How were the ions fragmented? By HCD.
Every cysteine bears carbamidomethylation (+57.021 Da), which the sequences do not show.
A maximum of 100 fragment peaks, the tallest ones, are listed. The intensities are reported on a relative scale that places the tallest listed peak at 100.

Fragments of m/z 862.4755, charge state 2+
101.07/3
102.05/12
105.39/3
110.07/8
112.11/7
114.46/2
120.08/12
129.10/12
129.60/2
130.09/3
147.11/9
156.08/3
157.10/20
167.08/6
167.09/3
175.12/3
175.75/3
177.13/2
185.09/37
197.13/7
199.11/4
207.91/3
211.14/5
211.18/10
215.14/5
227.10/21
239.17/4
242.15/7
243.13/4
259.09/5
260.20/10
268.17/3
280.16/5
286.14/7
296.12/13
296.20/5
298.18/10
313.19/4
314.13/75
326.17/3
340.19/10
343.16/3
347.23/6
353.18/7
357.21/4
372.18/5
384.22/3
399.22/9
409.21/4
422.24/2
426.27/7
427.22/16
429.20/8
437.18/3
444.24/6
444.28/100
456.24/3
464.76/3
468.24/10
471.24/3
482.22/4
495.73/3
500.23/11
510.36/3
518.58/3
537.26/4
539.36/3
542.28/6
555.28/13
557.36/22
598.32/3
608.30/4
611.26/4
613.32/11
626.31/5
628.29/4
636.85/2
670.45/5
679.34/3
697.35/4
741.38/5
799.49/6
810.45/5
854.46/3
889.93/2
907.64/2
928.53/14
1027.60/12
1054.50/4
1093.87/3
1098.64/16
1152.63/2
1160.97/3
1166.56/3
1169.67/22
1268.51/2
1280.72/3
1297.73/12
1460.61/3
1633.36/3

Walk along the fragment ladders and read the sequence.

The precursor has m/z 862.4755 and charge 2+, which gives a neutral mass of 1722.936 Da.

From the C-terminus, the y series, with water plus one proton (19.018) as its origin:
y1 147.11: +128.09 = K
y2 260.20: +113.09 = L/I
y3 347.23: +87.03 = S
y4 444.28: +97.05 = P
y5 557.36: +113.08 = L/I
y6 670.45: +113.09 = L/I
y7 799.49: +129.04 = E
y8 928.53: +129.04 = E
y9 1027.60: +99.07 = V
y10 1098.64: +71.04 = A
y11 1169.67: +71.03 = A
y12 1297.73: +128.06 = Q
What remains between the final y ion and the whole peptide (MH+)? 426.21 = an unresolved gap

Start at 1.007 (a proton) and follow the b series from the N-terminus:
b2 185.09: +184.08 = a mass that would fit P + S
b3 314.13: +129.04 = E
b4 427.22: +113.09 = L/I
b5 555.28: +128.06 = Q
b6 626.31: +71.03 = A
b7 697.35: +71.04 = A
b? 1054.50: +357.15 = an unresolved gap

Together the steps give [184.08]ELQAAVEELLPSLK, with each open stretch written as its mass. Mass does not tell L from I, so L stands for either.

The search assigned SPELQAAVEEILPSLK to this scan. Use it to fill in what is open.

- SP: calculated 184.085, observed 184.08
Its calculated mass is 1722.940 Da, and the precursor gives 1722.936.

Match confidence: 99%
Fragment annotation: 444.28 [y4+], 314.13 [b3+], 185.09 [b2+], 1169.67 [y11+], 557.36 [y5+], 227.10 [int(PE)], 157.10 [a2+], 1098.64 [y10+], 427.22 [b4+], 928.53 [y8+], 296.12 [b3-H2O+], 555.28 [b5+], 1027.60 [y9+], 102.05 [imm. E], 129.10 [y1-H2O+], 1297.73 [y12+], 260.20 [y2+], 340.19 [int(PEL)], 298.18 [int(LPS)], 468.24 [int(PELQ)], 399.22 [a4+], 147.11 [y1+], 429.20 [int(AVEE)], 242.15 [int(LQ)], 426.27 [y4-H2O+], 286.14 [a3+], 799.49 [y7+], 167.08 [b2-H2O+], 347.23 [y3+], 670.45 [y6+], 280.16 [int(LPS-H2O)], 810.45 [y15-NH3++], 626.31 [b6+], 372.18 [int(EEI)], 215.14 [int(EL-CO)], 211.14 [int(LP)], 259.09 [int(EE)], 313.19 [int(LQA)], 608.30 [b6-H2O+], 199.11 [int(PE-CO)], 537.26 [b5-H2O+], 409.21 [b4-H2O+], 697.35 [b7+], 1054.50 [b10+], 243.13 [int(EL)], 384.22 [int(LQAA)], 471.24 [int(VEEI)], 598.32 [a6+], 679.34 [b7-H2O+], 101.07 [imm. Q], 130.09 [y1-NH3+], 1280.72 [y12-NH3+], 539.36 [y5-H2O+]